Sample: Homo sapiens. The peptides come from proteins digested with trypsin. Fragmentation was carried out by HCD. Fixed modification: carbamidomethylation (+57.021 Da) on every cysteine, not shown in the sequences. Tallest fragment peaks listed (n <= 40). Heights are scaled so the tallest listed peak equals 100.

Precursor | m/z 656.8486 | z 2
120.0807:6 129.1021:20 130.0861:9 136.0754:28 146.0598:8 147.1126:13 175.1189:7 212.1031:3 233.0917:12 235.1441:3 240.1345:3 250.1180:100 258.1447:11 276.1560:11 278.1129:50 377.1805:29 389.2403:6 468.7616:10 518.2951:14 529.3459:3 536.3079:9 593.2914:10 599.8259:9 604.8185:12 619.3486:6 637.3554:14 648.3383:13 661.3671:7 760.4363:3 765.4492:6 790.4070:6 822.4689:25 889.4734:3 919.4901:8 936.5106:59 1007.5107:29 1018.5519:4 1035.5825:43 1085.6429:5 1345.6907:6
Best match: NYVNGKTFLEK
Match probability: 99%
Modifications: none; Formula: C60H93N15O18; Calculated monoisotopic mass: 1311.6823 Da; Explained intensity: 81%; Bonds covered: 10 of 10; Organism: Homo sapiens
Fragment annotation: y1+ = 147.1126, y2+ = 276.1560, y3+ = 389.2403, y4+ = 536.3079, y5+ = 637.3554, y6+ = 765.4492, y7+ = 822.4689, y8+ = 936.5106, y8++ = 468.7616, y9+ = 1035.5825, y9++ = 518.2951, y10++ = 599.8259, b2+ = 278.1129, b3+ = 377.1805, y1-H2O+ = 129.1021, y1-NH3+ = 130.0861, y2-H2O+ = 258.1447, y5-H2O+ = 619.3486, y8-NH3+ = 919.4901, y9-NH3+ = 1018.5519, a2+ = 250.1180, p-NH3++ = 648.3383, F immonium = 120.0807, Y immonium = 136.0754